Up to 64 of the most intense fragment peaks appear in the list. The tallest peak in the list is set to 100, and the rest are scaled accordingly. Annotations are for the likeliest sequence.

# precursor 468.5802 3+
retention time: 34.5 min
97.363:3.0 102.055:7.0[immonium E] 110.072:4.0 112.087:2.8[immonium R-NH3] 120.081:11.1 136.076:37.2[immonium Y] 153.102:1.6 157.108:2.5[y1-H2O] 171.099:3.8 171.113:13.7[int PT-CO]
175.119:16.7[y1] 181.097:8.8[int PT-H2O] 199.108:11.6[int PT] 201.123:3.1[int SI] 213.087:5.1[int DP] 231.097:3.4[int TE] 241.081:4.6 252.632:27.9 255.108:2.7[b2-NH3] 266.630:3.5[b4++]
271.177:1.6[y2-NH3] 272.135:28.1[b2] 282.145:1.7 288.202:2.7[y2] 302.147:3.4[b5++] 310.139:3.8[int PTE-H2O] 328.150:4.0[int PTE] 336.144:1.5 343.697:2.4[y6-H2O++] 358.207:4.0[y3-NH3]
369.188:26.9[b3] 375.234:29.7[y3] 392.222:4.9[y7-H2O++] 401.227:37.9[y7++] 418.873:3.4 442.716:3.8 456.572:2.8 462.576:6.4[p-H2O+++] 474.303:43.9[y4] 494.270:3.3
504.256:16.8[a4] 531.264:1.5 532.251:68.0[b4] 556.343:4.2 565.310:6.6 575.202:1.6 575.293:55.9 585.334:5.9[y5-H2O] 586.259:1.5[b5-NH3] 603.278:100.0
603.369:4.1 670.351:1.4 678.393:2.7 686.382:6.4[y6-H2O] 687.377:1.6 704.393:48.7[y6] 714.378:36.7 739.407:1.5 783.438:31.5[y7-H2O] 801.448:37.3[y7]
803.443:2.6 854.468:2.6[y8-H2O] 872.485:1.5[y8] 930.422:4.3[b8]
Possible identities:
1) RDPYAPTEVSIR, 99%
Mods: none; Monoisotopic mass: 1402.7205 Da; Precursor mass error: -1.2 ppm; Intensity explained: 65%; Bond coverage: 9 of 11; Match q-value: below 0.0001; Neutral mass: 1402.719 Da; Order not shown by the fragments: R1-D2, T7-E8

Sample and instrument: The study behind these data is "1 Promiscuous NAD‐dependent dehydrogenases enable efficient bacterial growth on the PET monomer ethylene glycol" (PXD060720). Material from Paracoccus denitrificans SD1 was analysed. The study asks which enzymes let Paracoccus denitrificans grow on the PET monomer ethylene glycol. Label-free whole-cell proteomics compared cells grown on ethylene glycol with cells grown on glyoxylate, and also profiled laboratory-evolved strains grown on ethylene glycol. The sample: material: cells. Proteins were digested with trypsin. Spectra from Orbitrap Exploris 480, fragmentation method HCD.